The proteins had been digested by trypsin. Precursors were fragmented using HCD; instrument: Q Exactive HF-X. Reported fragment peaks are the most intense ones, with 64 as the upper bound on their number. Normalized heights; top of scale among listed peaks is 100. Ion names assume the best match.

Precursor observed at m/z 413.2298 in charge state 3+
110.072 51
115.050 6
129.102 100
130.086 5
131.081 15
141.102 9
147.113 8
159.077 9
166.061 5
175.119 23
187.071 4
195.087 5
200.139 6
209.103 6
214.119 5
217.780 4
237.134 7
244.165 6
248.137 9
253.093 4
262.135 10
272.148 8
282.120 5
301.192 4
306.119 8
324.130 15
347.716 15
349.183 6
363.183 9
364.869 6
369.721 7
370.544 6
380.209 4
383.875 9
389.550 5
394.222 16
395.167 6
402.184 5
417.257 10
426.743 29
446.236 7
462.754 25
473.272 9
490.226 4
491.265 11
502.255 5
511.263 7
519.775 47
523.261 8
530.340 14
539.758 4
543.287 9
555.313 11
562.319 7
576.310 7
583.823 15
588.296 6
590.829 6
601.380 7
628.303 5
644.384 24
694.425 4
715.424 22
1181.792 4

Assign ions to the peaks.
* 110.072 = imm H
* 175.119 = y1
* 200.139 = b2
* 262.135 = b5(2+)
* 306.119 = internal GEH-18
* 324.130 = internal GEH
* 389.550 = y9(3+)
* 395.167 = internal GEHA
* 417.257 = y2
* 426.743 = y6(2+)
* 491.265 = y7(2+)
* 511.263 = y8-17(2+)
* 519.775 = y8(2+)
* 523.261 = b5
* 530.340 = y3
* 583.823 = y9(2+)
* 644.384 = y4
* 715.424 = y5

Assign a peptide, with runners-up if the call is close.
AKGEHANLK[GG]R
Estimated probability: 0.99